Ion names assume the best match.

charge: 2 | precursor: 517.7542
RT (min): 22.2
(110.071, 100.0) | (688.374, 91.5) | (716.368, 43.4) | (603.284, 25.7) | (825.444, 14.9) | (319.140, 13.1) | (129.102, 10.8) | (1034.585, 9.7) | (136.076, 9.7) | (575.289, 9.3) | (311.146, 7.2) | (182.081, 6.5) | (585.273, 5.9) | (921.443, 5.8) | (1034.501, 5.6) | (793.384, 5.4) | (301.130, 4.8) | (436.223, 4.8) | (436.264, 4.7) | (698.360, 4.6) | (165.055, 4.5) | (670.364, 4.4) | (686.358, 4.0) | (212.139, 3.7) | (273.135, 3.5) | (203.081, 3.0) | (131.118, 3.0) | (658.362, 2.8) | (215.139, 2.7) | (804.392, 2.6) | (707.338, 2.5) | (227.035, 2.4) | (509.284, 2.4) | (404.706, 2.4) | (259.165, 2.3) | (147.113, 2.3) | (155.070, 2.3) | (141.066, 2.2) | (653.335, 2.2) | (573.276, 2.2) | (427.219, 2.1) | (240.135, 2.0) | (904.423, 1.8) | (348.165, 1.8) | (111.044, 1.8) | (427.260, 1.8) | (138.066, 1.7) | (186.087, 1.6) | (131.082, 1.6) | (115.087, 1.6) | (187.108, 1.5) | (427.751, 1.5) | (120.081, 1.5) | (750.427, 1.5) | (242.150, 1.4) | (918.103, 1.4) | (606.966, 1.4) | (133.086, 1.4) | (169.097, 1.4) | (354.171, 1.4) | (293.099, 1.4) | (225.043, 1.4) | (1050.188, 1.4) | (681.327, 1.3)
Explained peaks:
110.071: imm H
136.076: imm Y
182.081: y1
186.087: b2
301.130: y2-H2O
319.140: y2
427.219: b8++
575.289: a6
585.273: b6-H2O
603.284: b6
688.374: a7
698.360: b7-H2O
716.368: b7
1034.501: precursor
Leading candidate: GQRSSSLHY [strong]
Chemical formula: C43H67N15O15
Theoretical neutral mass: 1033.4941 Da
Precursor mass error: -0.3 ppm
Protein's organism: Homo sapiens

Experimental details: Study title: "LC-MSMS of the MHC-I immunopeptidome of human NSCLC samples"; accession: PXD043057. Organism of origin: Homo sapiens. Sample details: material: lung tumor tissue; clinical group: non-small cell lung carcinoma; extract: MHC class I immunoprecipitation (W6/32), eluted peptides. The peptides went into the measurement without being digested by a protease. Measured on orbitrap.